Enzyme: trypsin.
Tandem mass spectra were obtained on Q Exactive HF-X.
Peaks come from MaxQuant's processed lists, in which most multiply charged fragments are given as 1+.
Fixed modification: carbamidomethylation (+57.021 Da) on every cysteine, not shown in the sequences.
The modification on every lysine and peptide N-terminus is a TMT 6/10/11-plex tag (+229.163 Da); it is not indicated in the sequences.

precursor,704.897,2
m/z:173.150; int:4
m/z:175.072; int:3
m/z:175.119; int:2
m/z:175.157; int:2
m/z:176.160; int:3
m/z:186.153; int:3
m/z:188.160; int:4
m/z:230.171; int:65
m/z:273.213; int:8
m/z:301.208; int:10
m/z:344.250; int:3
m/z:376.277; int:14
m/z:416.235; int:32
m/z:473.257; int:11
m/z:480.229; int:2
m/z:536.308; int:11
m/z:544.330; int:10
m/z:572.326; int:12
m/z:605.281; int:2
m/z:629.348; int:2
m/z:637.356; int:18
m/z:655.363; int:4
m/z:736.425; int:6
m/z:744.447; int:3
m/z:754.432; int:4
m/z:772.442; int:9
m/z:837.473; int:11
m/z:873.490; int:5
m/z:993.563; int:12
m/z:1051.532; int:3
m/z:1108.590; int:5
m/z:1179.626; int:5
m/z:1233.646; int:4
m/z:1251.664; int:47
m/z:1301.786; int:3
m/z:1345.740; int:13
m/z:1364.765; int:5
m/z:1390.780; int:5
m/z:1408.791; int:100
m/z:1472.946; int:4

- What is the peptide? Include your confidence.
  ADGVTVTCK
How sure: 99%

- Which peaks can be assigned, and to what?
  m/z 230.17: tag ion
m/z 273.21: a1
m/z 301.21: b1
m/z 376.28: y1
m/z 416.24: b2
m/z 473.26: b3
m/z 536.31: y2
m/z 544.33: a4
m/z 572.33: b4
m/z 637.36: y3
m/z 655.36: b5-H2O
m/z 736.43: y4
m/z 744.45: a6
m/z 754.43: b6-H2O
m/z 772.44: b6
m/z 837.47: y5
m/z 873.49: b7
m/z 993.56: y7
m/z 1108.59: y8
m/z 1408.79: p

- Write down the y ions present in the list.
  y1, y2, y3, y4, y5, y7 and y8.

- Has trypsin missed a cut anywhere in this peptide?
  Missed cleavages: none.